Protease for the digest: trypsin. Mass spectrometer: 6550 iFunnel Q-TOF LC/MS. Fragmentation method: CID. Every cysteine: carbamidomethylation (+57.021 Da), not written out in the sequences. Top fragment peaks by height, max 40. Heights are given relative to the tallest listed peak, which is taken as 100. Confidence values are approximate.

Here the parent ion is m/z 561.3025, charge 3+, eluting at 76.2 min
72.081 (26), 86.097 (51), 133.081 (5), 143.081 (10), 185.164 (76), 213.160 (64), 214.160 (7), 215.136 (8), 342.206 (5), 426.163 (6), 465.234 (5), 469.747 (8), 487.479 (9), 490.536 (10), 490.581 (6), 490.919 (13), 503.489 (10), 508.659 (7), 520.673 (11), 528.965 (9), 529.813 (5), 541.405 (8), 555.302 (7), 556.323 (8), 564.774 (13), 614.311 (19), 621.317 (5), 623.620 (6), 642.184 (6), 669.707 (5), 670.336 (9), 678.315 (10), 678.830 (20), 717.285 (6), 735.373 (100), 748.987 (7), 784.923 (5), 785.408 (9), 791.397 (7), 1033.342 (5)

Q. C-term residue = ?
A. Arginine, written R.

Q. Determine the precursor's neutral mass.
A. 1680.886 Da [(m/z − 1.00728) × 3].

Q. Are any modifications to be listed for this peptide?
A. Reportable modification: yes; deamidation on Q7.

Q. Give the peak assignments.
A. 72.081 = immonium V, 86.097 = immonium L/I, 185.164 = a(2), 213.160 = b(2), 490.581 = y(13) 3+, 555.302 = prec-H2O 3+, 564.774 = y(10) 2+, 614.311 = y(11) 2+, 678.315 = y(6), 678.830 = y(12) 2+, 735.373 = y(13) 2+, 784.923 = y(14) 2+, 791.397 = y(7)

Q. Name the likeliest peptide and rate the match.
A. LVLEVAQ(deam)HLGESMVR (prob. 90%)